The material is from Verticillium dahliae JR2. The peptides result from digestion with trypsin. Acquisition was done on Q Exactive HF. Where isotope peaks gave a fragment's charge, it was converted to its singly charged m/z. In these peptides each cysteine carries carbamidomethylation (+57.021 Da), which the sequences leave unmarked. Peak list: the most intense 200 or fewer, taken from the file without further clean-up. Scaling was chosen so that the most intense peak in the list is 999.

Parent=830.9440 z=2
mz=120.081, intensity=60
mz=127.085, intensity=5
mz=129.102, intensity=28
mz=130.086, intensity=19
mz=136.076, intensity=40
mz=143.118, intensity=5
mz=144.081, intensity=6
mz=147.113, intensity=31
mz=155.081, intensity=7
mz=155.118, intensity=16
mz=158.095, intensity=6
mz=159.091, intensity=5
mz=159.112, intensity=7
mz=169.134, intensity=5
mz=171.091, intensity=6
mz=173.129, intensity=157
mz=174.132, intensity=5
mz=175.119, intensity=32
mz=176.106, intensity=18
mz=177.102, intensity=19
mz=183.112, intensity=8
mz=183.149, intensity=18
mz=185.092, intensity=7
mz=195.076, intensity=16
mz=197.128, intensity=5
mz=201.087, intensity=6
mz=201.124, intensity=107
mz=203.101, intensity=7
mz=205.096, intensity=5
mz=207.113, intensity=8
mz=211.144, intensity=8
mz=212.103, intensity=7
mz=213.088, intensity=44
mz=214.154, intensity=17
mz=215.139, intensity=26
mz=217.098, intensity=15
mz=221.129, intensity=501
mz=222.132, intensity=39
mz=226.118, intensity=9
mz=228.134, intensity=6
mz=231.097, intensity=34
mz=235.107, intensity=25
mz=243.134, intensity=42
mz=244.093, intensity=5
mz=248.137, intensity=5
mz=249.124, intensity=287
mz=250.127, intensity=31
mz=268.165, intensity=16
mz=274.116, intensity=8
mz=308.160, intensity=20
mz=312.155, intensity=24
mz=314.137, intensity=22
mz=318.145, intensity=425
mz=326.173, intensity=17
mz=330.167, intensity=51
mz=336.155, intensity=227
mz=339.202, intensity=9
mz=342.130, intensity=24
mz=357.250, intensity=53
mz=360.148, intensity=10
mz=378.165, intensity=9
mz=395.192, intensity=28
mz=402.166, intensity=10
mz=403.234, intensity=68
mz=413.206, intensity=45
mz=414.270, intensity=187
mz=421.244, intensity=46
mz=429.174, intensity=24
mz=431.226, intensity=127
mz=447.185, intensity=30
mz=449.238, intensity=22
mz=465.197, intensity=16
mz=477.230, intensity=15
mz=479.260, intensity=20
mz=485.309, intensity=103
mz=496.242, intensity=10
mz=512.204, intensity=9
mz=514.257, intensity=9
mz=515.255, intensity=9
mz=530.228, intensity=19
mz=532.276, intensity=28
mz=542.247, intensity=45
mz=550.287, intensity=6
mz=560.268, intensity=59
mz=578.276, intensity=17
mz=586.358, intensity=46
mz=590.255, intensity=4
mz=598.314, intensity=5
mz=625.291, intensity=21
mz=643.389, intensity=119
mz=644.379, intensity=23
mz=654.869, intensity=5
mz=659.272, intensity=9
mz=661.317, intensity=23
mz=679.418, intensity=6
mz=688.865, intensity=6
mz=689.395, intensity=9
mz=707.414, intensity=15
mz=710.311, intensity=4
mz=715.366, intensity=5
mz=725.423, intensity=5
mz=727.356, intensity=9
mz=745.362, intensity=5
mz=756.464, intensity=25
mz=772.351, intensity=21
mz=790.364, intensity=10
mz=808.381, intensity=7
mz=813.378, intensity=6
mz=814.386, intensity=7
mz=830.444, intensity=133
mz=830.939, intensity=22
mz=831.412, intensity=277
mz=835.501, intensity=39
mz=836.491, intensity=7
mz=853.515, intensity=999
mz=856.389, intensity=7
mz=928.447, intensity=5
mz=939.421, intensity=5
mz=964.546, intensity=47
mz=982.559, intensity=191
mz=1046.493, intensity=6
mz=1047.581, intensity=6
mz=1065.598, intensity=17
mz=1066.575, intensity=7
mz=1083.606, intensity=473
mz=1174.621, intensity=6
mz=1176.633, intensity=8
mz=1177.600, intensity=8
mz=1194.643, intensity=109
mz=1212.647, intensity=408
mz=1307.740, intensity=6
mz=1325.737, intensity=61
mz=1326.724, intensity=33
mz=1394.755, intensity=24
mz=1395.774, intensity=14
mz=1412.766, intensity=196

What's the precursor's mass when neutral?
1659.873 Da, the result of (m/z minus 1.00728) times 2.

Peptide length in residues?
A total of 16 residues.

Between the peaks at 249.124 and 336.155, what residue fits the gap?
Delta = 87.031; match: serine (S) (residue mass 87.032).

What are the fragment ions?
147.11: y1 +K, 357.25: y3 +PL, 414.27: y4 +G, 485.31: y5 +A, 586.36: y6 +T, 756.46: y8 +LG, 853.52: y9 +P, 982.56: y10 +E, 1083.61: y11 +T, 1212.65: y12 +E, 1325.74: y13 +I, 1412.77: y14 +S, 249.12: b2 +TF, 336.16: b3 +S, 449.24: b4 +I, 808.38: b7 +ETE, 129.10: y1-H2O, 130.09: y1-NH3, 835.50: y9-H2O, 836.49: y9-NH3, 964.55: y10-H2O, 1065.60: y11-H2O, 1066.58: y11-NH3, 1194.64: y12-H2O, 598.31: y12-NH3²⁺, 1394.76: y14-H2O, 318.15: b3-H2O, 431.23: b4-H2O, 560.27: b5-H2O, 661.32: b6-H2O, 790.36: b7-H2O, 221.13: a2, 308.16: a3, 421.24: a4, 830.94: precursor²⁺, 127.09: int GP-CO, 155.08: int GP, 173.13: int SI-CO, 183.11: int SI-H2O, 183.15: int PL-CO, 201.12: int SI, 203.10: int ET-CO, 207.11: int FS-CO, 211.14: int PL, 213.09: int ET-H2O, 215.14: int IE-CO, 217.10: int FS-H2O, 226.12: int AGP, 231.10: int ET, 235.11: int FS, 243.13: int IE, 268.17: int PLG, 312.16: int SIE-H2O, 330.17: int SIE, 339.20: int AGPL, 120.08: F immonium, 174.13: int SI-CO 13C, 222.13: a2 13C, 250.13: b2 13C

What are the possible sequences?
* TFSIETEPLGTAGPLK 99%